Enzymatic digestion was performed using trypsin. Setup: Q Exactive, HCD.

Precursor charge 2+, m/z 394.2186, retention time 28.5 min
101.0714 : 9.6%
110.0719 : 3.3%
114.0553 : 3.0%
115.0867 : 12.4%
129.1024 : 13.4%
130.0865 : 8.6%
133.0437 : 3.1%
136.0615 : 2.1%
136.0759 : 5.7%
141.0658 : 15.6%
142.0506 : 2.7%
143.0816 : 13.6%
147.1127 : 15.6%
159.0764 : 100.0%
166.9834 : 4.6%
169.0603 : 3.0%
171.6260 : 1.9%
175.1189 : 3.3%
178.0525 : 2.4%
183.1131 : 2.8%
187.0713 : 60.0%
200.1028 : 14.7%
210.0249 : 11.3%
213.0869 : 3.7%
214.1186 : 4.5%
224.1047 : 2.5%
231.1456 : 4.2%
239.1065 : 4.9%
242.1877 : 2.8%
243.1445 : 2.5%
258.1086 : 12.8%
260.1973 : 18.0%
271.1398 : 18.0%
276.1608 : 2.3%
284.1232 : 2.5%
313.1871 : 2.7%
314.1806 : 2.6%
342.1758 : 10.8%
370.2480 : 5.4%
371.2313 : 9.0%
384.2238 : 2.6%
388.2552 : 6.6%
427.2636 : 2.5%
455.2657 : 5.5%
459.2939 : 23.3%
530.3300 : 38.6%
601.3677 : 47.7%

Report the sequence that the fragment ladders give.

Precursor at m/z 394.2186 and 2+, hence neutral mass 786.423 Da.

The y-ion series, read from the C-terminus, with a start of 19.018 (water plus a proton):
y1 147.1127: +128.0949 = K
y2 260.1973: +113.0846 = L/I
y3 388.2552: +128.0579 = Q
y4 459.2939: +71.0387 = A
y5 530.3300: +71.0361 = A
y6 601.3677: +71.0377 = A
Spacing between the final y ion and MH+: 186.06 = perhaps W, or A + D, or E + G (order unknown)

b fragments, read from the N-terminus, starting with one proton (1.007):
b? 187.0713: +186.0640 = perhaps W, or A + D, or E + G (order unknown)
b? 258.1086: +71.0373 = A

The steps fix [186.0640 Da]AAAQLK, where a mass stands for residues that they leave open. L is written for L/I.

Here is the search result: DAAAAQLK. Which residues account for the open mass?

The gap of 186.0640 is DA, calculated 186.064.
Whole peptide: calculated 786.424 Da, measured 786.423.

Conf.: 99%
Ions assigned:
  159.0764 a2
  187.0713 b2
  601.3677 y6
  530.3300 y5
  459.2939 y4
  271.1398 internal AAQ
  260.1973 y2
  147.1127 y1
  200.1028 internal AQ
  143.0816 internal AA
  129.1024 y1-H2O
  258.1086 b3
  115.0867 internal AA-CO
  342.1758 internal AAAQ
  101.0714 Q immonium
  371.2313 y3-NH3
  130.0865 y1-NH3
  388.2552 y3
  370.2480 y3-H2O
  214.1186 internal AAA
  169.0603 b2-H2O
  242.1877 y2-H2O
  313.1871 internal AQL
  384.2238 internal AAQL